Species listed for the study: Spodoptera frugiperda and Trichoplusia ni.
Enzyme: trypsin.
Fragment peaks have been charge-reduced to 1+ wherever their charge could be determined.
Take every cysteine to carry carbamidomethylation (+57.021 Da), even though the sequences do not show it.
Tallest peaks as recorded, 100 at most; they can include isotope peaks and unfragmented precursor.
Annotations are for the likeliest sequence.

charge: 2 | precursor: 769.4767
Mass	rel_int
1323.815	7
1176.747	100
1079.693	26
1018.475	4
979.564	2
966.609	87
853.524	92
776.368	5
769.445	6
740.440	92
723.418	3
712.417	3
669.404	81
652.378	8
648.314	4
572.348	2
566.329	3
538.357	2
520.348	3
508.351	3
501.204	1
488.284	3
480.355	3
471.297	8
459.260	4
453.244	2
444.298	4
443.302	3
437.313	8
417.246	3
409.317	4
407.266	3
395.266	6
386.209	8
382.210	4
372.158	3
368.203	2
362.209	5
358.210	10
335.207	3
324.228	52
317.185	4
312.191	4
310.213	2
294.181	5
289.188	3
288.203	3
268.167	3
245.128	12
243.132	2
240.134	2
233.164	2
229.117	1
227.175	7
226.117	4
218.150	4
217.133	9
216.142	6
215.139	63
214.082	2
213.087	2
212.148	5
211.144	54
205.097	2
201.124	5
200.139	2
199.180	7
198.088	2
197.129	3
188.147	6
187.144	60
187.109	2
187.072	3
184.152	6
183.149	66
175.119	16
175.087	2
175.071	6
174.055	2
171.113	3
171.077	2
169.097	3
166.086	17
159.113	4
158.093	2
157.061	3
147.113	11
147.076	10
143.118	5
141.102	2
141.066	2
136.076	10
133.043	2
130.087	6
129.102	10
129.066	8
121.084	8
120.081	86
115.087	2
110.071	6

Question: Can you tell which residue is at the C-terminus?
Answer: It is arginine (R).

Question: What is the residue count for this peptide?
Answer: Number of residues: 14.

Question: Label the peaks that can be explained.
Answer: y1 175.119, y2 288.203, y4 444.298, y6 669.404, y7 740.440, y8 853.524, y10 1079.693, y11 1176.747, y12 1323.815, b2 215.139, b3 362.209, b4 459.260, b5 572.348, b9 966.609, y1-NH3 158.093, y6-NH3 652.378, y7-NH3 723.418, b2-H2O 197.129, a2 187.144, int AP-CO 141.102, int AP 169.097, int PI-CO 183.149, int IL-CO 199.180, int PI 211.144, int FP-CO 217.133, int PQ 226.117, int IL 227.175, int FP 245.128, int PIL 324.228, int LFP 358.210, int PQGV 382.210, int LIAP 395.266, int PILI 437.313, int LFPI 471.297, int PILIA 508.351, imm. F 120.081, imm. F 13C 121.084, int PI-CO 13C 184.152, a2 13C 188.147, int PI 13C 212.148, b2 13C 216.142

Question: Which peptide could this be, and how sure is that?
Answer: TLFPILIAPQGVIR
Probability: 99%

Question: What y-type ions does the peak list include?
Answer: y1, y2, y4, y6, y7, y8, y10, y11 and y12.

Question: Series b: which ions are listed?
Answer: b2, b3, b4, b5 and b9.